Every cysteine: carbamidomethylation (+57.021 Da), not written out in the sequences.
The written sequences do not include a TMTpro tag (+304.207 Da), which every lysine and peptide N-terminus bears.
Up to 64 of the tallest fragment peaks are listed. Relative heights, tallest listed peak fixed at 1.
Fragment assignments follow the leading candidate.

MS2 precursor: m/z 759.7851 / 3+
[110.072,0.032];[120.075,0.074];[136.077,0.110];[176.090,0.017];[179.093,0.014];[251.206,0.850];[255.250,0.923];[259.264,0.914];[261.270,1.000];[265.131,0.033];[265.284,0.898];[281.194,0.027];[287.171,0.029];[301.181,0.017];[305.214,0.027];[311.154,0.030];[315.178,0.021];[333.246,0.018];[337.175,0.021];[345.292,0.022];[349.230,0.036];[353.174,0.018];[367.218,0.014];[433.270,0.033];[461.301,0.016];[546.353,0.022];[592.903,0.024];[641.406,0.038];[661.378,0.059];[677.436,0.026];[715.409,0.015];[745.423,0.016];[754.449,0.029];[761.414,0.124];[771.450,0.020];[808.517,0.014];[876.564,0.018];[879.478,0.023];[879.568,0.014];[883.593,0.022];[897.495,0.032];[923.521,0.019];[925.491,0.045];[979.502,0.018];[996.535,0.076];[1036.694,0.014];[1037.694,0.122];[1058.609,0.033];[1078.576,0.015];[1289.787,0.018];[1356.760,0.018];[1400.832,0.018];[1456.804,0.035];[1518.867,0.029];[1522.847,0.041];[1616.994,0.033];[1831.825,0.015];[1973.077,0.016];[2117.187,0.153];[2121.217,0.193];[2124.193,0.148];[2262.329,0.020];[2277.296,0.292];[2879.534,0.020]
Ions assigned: immonium Y = 136.077 | cleaved tag = 305.214 | b1 = 433.270 | b2 = 546.353 | y6++ = 641.406 | b3 = 661.378 | a5 = 897.495 | b5 = 925.491 | b6-NH3 = 979.502 | b6 = 996.535 | y4 = 1037.694
Sequence: QLDTYAPFPGKK
Confidence: 0.90
Mods: only the fixed ones
Cleavages seen: 6 of 11

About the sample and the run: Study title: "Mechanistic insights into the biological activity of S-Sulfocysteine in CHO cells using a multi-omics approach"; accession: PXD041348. Sample organism: Cricetulus griseus. The sample: run type: fraction series; strain: CHO-K1 GS; material: cells; extract: tryptic peptides, high pH reversed-phase fraction; fraction: fraction 4. Protease for the digest: trypsin. Measurements were performed with timsTOF Pro as the instrument.